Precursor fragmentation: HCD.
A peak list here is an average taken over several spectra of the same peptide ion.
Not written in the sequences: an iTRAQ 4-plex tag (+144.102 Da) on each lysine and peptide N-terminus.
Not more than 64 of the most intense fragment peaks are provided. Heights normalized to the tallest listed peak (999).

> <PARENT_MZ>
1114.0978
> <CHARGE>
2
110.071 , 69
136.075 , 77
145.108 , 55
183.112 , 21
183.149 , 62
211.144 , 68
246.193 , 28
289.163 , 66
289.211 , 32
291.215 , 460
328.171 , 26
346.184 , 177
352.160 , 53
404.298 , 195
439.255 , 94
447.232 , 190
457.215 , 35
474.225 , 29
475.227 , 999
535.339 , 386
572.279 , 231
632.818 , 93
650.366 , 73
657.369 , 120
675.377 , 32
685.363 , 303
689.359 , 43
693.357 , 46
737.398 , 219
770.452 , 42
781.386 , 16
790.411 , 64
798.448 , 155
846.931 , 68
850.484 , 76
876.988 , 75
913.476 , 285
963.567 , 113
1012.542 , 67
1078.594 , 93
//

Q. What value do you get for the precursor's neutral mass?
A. 2226.181 Da, obtained as 2 × (m/z − 1.00728).

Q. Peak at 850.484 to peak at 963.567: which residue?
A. For a gap of 113.083, the match is leucine or isoleucine (L/I), with residue mass 113.084.

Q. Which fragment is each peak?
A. y1 (291.215), y2 (404.298), y3 (535.339), y4 (650.366), y5 (737.398), y6 (850.484), y7 (963.567), y8 (1078.594), y14^2 (876.988), b2 (289.163), b3 (346.184), b4 (475.227), b5 (572.279), b6 (685.363), b7 (798.448), b8 (913.476), b9 (1012.542), b11^2 (632.818), b12^2 (689.359), b15^2 (846.931), b3-H2O (328.171), b4-H2O (457.215), a4 (447.232), a6 (657.369), a7 (770.452), internal PL-CO (183.149), internal PL (211.144), internal DVH (352.160), internal PLID (439.255), internal PLIDVH (675.377), immonium H (110.071), tag ion (145.108)

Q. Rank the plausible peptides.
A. GSGEPLIDVHDLISDMIK
ID confidence: near certain, 99%

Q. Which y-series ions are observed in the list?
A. y1, y2, y3, y4, y5, y6, y7, y8 and y14.